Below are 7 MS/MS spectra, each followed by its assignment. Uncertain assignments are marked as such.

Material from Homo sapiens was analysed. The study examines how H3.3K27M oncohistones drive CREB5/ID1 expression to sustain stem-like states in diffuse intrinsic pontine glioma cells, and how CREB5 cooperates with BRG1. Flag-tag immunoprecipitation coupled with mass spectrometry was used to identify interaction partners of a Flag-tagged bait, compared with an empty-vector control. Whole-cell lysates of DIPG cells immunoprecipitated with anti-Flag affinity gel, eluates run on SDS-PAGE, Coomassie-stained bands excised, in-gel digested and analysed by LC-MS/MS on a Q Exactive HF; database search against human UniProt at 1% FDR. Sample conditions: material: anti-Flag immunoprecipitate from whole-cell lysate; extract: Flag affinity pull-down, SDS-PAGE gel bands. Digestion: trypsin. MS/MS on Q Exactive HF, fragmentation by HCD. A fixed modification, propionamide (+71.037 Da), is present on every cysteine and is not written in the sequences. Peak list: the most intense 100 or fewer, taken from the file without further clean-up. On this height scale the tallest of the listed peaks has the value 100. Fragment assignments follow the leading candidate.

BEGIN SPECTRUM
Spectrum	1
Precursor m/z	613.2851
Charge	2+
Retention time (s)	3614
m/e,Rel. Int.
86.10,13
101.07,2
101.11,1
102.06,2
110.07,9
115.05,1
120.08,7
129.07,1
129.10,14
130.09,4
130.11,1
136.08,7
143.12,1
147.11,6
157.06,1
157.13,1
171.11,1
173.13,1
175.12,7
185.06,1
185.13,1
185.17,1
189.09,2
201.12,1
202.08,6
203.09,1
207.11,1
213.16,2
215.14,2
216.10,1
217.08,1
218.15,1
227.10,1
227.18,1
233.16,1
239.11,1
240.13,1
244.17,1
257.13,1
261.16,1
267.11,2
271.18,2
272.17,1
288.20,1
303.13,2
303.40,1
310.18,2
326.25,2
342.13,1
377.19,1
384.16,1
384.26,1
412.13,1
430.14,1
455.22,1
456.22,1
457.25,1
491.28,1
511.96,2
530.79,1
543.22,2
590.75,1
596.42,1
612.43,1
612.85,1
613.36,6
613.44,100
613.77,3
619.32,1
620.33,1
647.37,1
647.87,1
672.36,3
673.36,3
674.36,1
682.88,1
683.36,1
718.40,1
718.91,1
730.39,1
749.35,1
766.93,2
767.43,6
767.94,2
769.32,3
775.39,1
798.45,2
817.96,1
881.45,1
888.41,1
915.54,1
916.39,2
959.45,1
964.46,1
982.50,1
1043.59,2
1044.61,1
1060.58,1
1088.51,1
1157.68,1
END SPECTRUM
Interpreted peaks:
86.10: imm L/I
101.11: imm K
102.06: imm E
110.07: imm H
120.08: imm F
129.10: y1-H2O
130.09: y1-NH3
130.11: y1-H2O isotope
136.08: imm Y
147.11: y1
239.11: a2
267.11: b2
310.18: y2
412.13: b3-H2O
430.14: b3
457.25: y3
543.22: b4
769.32: b6
916.39: b7
959.45: y7
1088.51: y8
Best hit: HEM(+31.99)LPEFYK (confidence 90%)

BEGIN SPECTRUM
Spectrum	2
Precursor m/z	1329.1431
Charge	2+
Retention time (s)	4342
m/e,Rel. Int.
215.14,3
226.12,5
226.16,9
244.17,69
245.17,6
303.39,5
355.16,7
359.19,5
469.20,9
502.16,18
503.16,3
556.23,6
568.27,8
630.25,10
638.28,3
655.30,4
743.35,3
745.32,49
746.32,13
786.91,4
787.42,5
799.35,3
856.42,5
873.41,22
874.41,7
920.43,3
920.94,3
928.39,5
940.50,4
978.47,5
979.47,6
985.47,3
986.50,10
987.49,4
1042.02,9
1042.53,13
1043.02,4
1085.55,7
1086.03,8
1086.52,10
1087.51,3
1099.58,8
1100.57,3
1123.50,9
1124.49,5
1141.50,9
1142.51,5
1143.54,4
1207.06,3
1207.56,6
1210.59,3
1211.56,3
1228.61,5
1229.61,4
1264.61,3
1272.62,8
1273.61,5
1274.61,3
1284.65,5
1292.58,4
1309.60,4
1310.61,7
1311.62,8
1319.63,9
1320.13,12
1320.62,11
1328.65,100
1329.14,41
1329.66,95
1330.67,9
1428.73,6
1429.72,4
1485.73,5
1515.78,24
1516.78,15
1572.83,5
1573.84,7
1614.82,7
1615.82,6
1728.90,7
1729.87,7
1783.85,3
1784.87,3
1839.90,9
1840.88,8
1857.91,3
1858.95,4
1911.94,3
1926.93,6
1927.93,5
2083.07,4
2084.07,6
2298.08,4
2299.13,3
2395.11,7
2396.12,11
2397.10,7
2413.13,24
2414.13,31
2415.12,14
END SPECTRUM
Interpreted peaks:
215.14: a2
226.12: internal-PQ
226.16: y2-H2O
244.17: y2
245.17: y2 isotope
355.16: internal-PQE
359.19: y3
469.20: internal-PQEN
502.16: internal-PCDD
503.16: internal-PCDD isotope
556.23: b5-H2O
568.27: internal-PQENV
630.25: y5-H2O
655.30: internal-PQENVS
745.32: y6
746.32: y6 isotope
799.35: b7
856.42: y15-NH3++
873.41: y7
874.41: y7 isotope
928.39: b8
986.50: y8
1042.02: y18++
1042.53: y18++ isotope
1085.55: y19++
1099.58: y9
1123.50: b10-H2O
1124.49: b10-NH3
1141.50: b10
1142.51: b10 isotope
1207.06: b21++
1207.56: y21++
1210.59: y10-H2O
1228.61: y10
1229.61: y10 isotope
1309.60: b12-H2O
1310.61: b12-H2O isotope
1311.62: b12-H2O 2nd isotope
1319.63: precursor-H2O++
1320.13: precursor-H2O++ isotope
1328.65: precursor++
1428.73: y12
1515.78: y13
1516.78: y13 isotope
1614.82: y14
1615.82: y14 isotope
1728.90: y15
1783.85: b16
1784.87: b16 isotope
1839.90: y16-H2O
1840.88: y16-NH3
1857.91: y16
1911.94: b17
2083.07: y18
2084.07: y18 isotope
2298.08: b20
2395.11: b21-H2O
2396.12: b21-H2O isotope
2397.10: b21-H2O 2nd isotope
2413.13: b21
2414.13: b21 isotope
2415.12: b21 2nd isotope
Best hit: ELEDSPQENVSVTEIIKPCDDPK at M+1 (confidence 99%)

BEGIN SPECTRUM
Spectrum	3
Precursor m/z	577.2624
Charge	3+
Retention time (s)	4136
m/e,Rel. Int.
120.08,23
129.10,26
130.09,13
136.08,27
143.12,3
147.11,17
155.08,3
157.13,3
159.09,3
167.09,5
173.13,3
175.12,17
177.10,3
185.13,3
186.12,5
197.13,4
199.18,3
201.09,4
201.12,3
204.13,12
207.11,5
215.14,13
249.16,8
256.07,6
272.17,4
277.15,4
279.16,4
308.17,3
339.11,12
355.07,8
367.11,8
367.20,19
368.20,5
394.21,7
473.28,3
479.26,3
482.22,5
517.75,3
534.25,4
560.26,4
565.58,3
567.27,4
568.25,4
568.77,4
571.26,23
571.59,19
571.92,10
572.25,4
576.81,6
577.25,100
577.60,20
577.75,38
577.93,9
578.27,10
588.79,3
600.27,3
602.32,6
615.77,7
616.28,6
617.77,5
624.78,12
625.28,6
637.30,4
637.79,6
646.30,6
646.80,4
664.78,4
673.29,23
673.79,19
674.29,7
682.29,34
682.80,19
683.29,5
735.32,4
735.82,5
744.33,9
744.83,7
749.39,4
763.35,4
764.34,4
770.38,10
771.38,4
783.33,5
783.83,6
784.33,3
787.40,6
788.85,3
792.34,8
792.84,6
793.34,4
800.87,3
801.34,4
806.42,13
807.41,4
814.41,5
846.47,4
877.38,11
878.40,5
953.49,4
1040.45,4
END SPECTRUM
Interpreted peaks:
129.10: y1-H2O
130.09: y1-NH3
136.08: imm Y
147.11: y1
186.12: y2-H2O
204.13: y2
215.14: a2
367.20: y3
368.20: y3 isotope
482.22: y4
534.25: y14+++
571.26: precursor-H2O+++
571.59: precursor-H2O+++ isotope
571.92: precursor-H2O+++ 2nd isotope
572.25: precursor-H2O+++ 3rd isotope
735.32: y13-H2O++
735.82: y13-NH3++
744.33: y13++
744.83: y13++ isotope
800.87: y14++
Best hit: ELAQQVQQVADDYGK + a calcium ion in place of two protons (+37.947 Da) (site open) (confidence 90%)

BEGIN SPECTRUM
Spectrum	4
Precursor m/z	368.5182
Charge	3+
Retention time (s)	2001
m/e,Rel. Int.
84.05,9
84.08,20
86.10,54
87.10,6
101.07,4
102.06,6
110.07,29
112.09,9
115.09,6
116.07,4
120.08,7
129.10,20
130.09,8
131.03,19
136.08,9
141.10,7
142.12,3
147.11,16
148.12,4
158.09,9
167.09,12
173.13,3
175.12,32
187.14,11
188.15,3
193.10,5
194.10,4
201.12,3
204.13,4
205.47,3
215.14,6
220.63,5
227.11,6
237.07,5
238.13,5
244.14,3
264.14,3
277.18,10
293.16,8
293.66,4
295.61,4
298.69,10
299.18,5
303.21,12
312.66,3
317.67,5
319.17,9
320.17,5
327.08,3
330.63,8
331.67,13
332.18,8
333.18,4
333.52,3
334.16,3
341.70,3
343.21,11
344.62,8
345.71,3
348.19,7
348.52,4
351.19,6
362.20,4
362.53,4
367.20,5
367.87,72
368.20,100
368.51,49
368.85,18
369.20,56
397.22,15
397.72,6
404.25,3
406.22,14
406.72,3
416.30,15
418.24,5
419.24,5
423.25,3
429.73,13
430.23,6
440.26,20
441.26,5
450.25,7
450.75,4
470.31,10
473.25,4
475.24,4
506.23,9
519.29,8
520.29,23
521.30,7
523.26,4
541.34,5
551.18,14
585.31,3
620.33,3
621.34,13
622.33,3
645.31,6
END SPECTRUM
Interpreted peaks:
84.05: imm E-H2O
84.08: imm K-NH3
86.10: imm L/I
87.10: imm L/I isotope
102.06: imm E
110.07: imm H
112.09: imm R-NH3
136.08: imm Y
158.09: y1-NH3
175.12: y1
277.18: y4++
303.21: y2
341.70: y5++
344.62: b5++
397.22: y6++
397.72: y6++ isotope
416.30: y3
551.18: b4
Best hit: M(+15.99)YE(-18.01)EHLKR (confidence 75%) or M(+15.99)YEE(-18.01)HLKR (confidence 10%)

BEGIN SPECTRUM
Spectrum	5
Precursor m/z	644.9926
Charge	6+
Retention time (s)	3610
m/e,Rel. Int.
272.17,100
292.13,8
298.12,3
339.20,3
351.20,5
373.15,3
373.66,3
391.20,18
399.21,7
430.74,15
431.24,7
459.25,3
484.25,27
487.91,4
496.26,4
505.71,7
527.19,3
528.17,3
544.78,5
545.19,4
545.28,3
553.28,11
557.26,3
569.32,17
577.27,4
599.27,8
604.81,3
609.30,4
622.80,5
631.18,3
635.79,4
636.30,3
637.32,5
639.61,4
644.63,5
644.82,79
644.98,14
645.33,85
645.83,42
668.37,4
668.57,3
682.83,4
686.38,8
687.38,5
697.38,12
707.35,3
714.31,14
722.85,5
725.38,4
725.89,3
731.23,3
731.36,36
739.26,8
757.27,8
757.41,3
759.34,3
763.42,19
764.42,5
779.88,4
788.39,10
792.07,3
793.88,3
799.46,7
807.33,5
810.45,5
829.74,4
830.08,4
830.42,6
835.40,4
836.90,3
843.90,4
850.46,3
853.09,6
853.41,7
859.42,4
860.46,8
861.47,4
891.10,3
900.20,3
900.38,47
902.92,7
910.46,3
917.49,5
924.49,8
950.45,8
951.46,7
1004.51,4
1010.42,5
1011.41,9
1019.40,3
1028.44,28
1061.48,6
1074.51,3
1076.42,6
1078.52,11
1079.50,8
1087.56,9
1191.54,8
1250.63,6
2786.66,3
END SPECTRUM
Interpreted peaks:
391.20: internal-YNL
399.21: y3
487.91: y12+++
569.32: y5
682.83: y11++
697.38: y6
722.85: y12-NH3++
731.36: y12++
779.88: y13-NH3++
788.39: y13++
810.45: y7
843.90: y14-NH3++
891.10: y21+++
902.92: y15++
924.49: y8
1074.51: b9-H2O
1087.56: y9
1250.63: y10
Best hit: QDAVDYLTWTFLYRRMTQNPNYYNLQGISHR at M+1 (confidence 80%) or none of these (confidence 20%)

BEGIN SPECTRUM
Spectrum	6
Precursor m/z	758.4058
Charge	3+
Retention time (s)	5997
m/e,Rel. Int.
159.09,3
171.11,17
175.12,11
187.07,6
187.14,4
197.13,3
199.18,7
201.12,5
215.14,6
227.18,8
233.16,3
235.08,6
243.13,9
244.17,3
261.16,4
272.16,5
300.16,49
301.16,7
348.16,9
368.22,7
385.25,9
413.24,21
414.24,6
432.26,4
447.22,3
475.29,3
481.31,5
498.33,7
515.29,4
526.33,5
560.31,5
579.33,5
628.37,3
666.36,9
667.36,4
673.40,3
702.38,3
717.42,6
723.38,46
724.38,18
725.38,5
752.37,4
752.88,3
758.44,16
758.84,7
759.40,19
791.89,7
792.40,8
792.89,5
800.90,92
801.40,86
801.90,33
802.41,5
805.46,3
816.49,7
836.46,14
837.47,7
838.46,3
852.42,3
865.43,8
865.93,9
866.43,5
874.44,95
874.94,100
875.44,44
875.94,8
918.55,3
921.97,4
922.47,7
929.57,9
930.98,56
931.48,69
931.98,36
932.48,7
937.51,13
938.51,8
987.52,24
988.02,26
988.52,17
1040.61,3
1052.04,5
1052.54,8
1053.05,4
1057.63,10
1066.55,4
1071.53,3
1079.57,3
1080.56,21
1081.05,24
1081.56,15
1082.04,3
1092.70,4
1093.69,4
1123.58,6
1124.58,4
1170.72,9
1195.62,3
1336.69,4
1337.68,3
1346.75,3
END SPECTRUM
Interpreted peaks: none made
Best hit: unassigned

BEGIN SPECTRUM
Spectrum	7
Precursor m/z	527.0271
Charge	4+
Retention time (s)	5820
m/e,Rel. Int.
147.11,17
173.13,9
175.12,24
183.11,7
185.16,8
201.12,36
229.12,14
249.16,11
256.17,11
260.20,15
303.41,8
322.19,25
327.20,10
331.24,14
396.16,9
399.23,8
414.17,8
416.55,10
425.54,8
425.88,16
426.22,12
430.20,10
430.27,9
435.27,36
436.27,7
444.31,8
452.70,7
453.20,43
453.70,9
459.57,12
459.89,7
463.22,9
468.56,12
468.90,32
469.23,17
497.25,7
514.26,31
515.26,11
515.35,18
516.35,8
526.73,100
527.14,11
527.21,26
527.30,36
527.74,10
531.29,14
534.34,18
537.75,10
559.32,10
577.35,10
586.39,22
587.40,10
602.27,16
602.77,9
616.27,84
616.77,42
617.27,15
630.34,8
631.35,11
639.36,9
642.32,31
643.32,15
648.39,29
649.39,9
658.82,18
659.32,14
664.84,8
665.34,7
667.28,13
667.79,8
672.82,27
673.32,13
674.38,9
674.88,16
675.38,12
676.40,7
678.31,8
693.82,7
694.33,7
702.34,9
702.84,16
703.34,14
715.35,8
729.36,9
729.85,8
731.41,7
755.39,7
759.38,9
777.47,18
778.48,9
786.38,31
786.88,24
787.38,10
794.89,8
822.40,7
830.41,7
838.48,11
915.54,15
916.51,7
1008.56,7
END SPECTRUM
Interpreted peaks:
175.12: y1
322.19: y2
327.20: internal-LNV
435.27: y3
534.34: y4
616.27: b11++
616.77: b11++ isotope
617.27: b11++ 2nd isotope
631.35: y5-NH3
648.39: y5
649.39: y5 isotope
672.82: b12++
673.32: b12++ isotope
729.36: b13++
786.38: b14++
786.88: b14++ isotope
787.38: b14++ 2nd isotope
Best hit: AQHQQALSSLELLNVLFR and a calcium ion in place of two protons (+37.947 Da), position not fixed by the fragments (confidence 90%)